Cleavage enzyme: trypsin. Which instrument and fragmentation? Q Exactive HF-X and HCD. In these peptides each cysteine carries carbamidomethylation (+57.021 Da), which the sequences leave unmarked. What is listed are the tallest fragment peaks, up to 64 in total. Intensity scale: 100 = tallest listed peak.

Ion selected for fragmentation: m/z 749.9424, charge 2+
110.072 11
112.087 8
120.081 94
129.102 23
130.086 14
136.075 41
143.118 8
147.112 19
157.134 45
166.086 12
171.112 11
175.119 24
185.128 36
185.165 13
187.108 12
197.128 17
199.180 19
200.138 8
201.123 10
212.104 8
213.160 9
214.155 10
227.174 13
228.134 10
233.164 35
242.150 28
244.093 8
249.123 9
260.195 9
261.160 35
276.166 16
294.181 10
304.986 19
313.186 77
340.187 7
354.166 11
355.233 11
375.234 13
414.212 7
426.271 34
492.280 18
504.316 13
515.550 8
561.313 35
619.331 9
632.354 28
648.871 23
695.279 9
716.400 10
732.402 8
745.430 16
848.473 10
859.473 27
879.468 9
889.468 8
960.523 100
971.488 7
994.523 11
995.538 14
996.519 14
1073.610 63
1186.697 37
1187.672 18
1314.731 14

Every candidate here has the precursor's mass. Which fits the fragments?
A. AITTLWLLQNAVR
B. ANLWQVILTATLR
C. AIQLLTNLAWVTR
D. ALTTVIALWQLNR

C
Ion types: b and y; matched: 3 for A, 1 for B, 13 for C and 3 for D.

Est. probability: 0.99
Assignments: Imm-R-17 112.087, a2 157.134, y1 175.119, b2 185.128, internal LL-28 199.180, internal NL-28 200.138, internal VT 201.123, internal IQ-28 214.155, internal LL 227.174, internal NL 228.134, internal IQ 242.150, y2 276.166, b3 313.186, internal IQL 355.233, y3 375.234, b4 426.271, y4 561.313, y5 632.354, y11-18^2+ 648.871, y6 745.430, y7 859.473, y8 960.523, y9 1073.610, y10 1186.697